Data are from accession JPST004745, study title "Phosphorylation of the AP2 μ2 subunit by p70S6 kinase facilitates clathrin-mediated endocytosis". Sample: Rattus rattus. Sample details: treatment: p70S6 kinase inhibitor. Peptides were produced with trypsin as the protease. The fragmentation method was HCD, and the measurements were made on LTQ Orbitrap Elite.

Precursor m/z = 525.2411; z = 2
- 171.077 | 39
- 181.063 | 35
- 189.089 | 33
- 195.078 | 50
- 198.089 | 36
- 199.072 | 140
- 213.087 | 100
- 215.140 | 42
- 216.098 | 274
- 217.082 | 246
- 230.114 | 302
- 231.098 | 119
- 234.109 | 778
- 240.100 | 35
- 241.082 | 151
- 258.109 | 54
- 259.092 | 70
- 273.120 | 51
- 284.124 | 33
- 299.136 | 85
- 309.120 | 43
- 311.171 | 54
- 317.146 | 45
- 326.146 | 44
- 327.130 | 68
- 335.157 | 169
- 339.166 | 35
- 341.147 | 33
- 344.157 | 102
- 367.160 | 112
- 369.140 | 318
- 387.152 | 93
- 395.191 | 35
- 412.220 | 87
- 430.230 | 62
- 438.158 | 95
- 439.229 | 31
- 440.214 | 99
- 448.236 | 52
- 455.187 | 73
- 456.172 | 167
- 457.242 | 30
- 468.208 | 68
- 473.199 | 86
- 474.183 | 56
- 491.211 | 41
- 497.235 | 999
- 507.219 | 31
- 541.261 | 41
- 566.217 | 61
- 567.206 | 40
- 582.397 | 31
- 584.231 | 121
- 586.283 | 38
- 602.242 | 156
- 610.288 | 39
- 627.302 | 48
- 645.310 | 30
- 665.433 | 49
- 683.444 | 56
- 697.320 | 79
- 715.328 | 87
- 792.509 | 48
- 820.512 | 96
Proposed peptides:
1. EEQSQITSQ 99%
Matched intensity: 56% | Specificity: one end was not made by the enzyme | Residues the ladder does not order: S8-Q9
Annotation: internal-TS-H2O = 171.08, internal-TS = 189.09, internal-IT = 215.14, y2-H2O = 216.10, y2-NH3 = 217.08, internal-EQ-CO = 230.11, a2 = 231.10, y2 = 234.11, internal-EQ-H2O = 240.10, b2-H2O = 241.08, internal-EQ = 258.11, b2 = 259.09, y3-H2O = 317.15, internal-QSQ-H2O = 326.15, y3 = 335.16, internal-QSQ = 344.16, b3-H2O = 369.14, b3 = 387.15, y4-H2O = 430.23, y4 = 448.24, b4-H2O = 456.17, internal-QSQI = 457.24, internal-EQSQ = 473.20, b4 = 474.18, b5-H2O = 584.23, b5 = 602.24, b6-H2O = 697.32, b6 = 715.33